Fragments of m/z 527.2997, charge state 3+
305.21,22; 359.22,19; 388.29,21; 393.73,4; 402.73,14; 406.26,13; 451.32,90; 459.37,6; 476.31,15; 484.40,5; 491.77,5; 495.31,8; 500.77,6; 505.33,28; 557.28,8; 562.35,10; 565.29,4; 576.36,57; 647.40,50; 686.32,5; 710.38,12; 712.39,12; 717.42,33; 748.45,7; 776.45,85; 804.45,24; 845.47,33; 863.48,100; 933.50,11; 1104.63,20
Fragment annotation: 451.32 y1 +K(+304.21); 717.42 y3 +HE; 359.22 y3++; 804.45 y4 +S; 402.73 y4++; 933.50 y5 +E; 406.26 b1 +(+304.21)-T; 505.33 b2 +V; 576.36 b3 +A; 647.40 b4 +A; 776.45 b5 +E; 863.48 b6 +S; 500.77 b7++ +H; 565.29 b8++ +E; 562.35 y2-H2O; 393.73 y4-H2O++; 845.47 b6-H2O; 491.77 b7-H2O++; 748.45 a5; 305.21 whole tag
Peptide call: (+304.21)-TVAAESHEK(+304.21) - 0.99
Modified residues: a TMTpro tag on the N-terminus and a TMTpro tag on K9; Calculated monoisotopic mass: 1578.8863 Da; Precursor error: -5.7 ppm; Explained intensity: 85%; Backbone bonds with an ion: 8 of 8; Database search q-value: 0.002; From protein: Unconventional myosin-IXb (MYO9B, Q13459); Protein positions: 1132-1140; Taxon: Homo sapiens; Neutral mass: 1578.877 Da; Residues the ladder does not order: none

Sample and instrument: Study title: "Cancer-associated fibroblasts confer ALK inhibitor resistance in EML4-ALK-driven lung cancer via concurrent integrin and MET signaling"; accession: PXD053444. The specimen is from Homo sapiens. Urea lysis, reduction/alkylation, Lys-C digestion, TMTpro 16-plex labelling, pooling, high-pH reversed-phase fractionation into 24 concatenated fractions; nanoLC C18 120-min gradient, Q Exactive HF-X, top-20 DDA. Sample details: run type: fraction series; extract: whole proteome (no phospho-enrichment); tmt channels: vehicle (DMSO) or ALK inhibitor (AL1), monoculture or coculture with fibroblasts, 4 replicates each; fraction: 10.